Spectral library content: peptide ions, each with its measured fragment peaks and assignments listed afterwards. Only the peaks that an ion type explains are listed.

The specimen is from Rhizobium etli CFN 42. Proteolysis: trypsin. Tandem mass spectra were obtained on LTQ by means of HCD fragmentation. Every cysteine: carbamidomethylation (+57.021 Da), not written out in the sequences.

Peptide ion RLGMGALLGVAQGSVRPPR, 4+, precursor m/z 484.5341
157.134	2	int AL-CO
171.114	2	int LG
175.120	6	y1
185.129	2	int AL
200.104	2	int AQ
257.126	33	int AQG
369.226	4	y3
384.731	3	y7++
448.759	6	y8++
515.279	5	b5
533.812	11	y10++
553.812	2	y11-NH3++
558.321	6	a6
562.323	100	y11++
586.316	30	b6
618.865	24	y12++
671.406	15	a7
675.408	2	y13++
699.400	42	b7
751.424	4	y7-NH3
812.485	2	b8
869.507	8	b9
Match confidence: 0.99

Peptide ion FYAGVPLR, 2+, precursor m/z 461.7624
120.081	45	F immonium
129.067	2	int AG
136.076	37	Y immonium
158.093	2	y1-NH3
175.120	21	y1
197.130	3	int VP
207.114	3	int YA-CO
211.145	2	int PL
235.108	2	int YA
283.145	58	a2
311.140	12	b2
368.231	12	y3-NH3
385.257	15	y3
484.327	3	y4
541.348	27	y5
612.385	100	y6
775.449	16	y7
Match confidence: 0.99

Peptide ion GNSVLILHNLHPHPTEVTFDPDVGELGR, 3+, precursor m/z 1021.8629
110.072	7	H immonium
172.072	6	b2
175.120	14	y1
207.125	6	int HP-CO
235.120	16	int HP
241.094	11	b3-H2O
259.105	12	b3
340.162	11	b4-H2O
345.226	5	y3
358.175	7	b4
365.195	5	int LHN
443.264	6	a5
453.247	7	b5-H2O
454.232	6	b5-NH3
471.259	8	b5
531.292	3	y5
567.317	6	b6-NH3
584.343	5	b6
630.359	31	y6
716.897	7	b13++
834.487	6	b8
842.440	100	y8
875.927	6	y16-H2O++
933.453	9	y17++
948.530	6	b9
957.475	6	y9
1061.614	10	b10
1104.542	6	y10
1111.579	8	b20++
1115.549	6	y20++
1170.677	5	a11
1184.083	18	y21++
1198.672	20	b11
1205.582	9	y11
1206.583	12	y11 isotope
1217.618	3	b22++
1240.628	11	y22++
1241.122	20	y22++ isotope
1297.165	7	y23++
1297.666	16	y23++ isotope
1304.652	6	y12
1305.651	6	y12 isotope
1353.708	7	y24++
1432.788	6	b13
1534.734	2	y14
1631.801	25	y15
1865.919	7	y17
Match confidence: 0.99